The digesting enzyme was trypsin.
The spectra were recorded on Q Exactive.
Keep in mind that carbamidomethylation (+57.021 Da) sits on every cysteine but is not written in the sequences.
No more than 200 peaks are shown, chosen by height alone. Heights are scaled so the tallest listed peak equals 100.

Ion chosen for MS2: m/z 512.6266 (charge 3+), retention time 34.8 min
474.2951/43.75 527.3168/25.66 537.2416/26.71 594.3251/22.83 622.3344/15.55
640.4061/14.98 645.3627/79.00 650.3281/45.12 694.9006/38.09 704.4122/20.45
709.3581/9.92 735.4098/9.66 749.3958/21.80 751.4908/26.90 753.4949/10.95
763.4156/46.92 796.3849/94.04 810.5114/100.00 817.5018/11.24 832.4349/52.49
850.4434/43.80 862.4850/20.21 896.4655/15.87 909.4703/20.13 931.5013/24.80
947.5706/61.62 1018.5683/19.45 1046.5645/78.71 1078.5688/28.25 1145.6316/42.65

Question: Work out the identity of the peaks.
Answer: 810.5114 = y8; 645.3627 = y12²⁺; 947.5706 = y9; 694.9006 = y13²⁺; 1078.5688 = b10-H2O; 527.3168 = y5; 896.4655 = b8; 640.4061 = y6; 753.4949 = y7

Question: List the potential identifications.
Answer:
  FVNDLHGLISPVPK (very strong, 99%)

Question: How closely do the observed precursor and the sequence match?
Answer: Calculation gives m/z 512.6242, hence an error of +4.7 ppm.